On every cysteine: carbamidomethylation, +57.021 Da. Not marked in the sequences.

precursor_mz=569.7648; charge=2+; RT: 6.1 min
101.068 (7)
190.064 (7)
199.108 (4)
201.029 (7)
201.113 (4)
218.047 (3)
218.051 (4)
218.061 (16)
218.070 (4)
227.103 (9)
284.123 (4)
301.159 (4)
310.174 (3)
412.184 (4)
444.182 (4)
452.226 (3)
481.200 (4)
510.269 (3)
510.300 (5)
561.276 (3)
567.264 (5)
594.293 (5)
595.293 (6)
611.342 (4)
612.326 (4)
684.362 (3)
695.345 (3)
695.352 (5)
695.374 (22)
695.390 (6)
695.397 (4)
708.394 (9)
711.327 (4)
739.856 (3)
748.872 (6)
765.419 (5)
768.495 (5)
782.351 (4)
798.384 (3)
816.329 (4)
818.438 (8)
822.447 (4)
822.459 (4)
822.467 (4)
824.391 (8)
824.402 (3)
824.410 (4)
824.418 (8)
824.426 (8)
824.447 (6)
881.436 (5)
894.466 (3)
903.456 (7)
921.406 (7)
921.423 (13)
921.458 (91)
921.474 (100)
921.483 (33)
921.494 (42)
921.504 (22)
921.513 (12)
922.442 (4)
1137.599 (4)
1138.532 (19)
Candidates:
1) GCPEGQSLYK (99%)
Modified residues: only the fixed ones | Theoretical neutral mass: 1137.5125 Da | Intensity explained: 31% | Cleavages seen: 5 of 9 | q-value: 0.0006 | Observed mass: 1137.515 Da | Order not fixed by the main ion series: G1-C2, G5-Q6, S7-L8, Y9-K10
Peak identities: 310.174 y(2); 510.300 y(4); 695.374 y(6); 824.418 y(7); 921.474 y(8); 218.061 b(2); 903.456 y(8)-H2O; 190.064 a(2); 1138.532 precursor; 284.123 int(PEG); 412.184 int(PEGQ)

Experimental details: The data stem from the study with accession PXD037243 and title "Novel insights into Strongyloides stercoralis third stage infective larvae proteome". Sample source (organism): Strongyloides stercoralis. Recorded for this sample: material: infective third-stage larvae (iL3); time: 3 days agar plate culture; extract: RapiGest SF in TEAB lysate, tryptic digest. Protease for the digest: trypsin. What were the spectra measured on? TripleTOF 5600.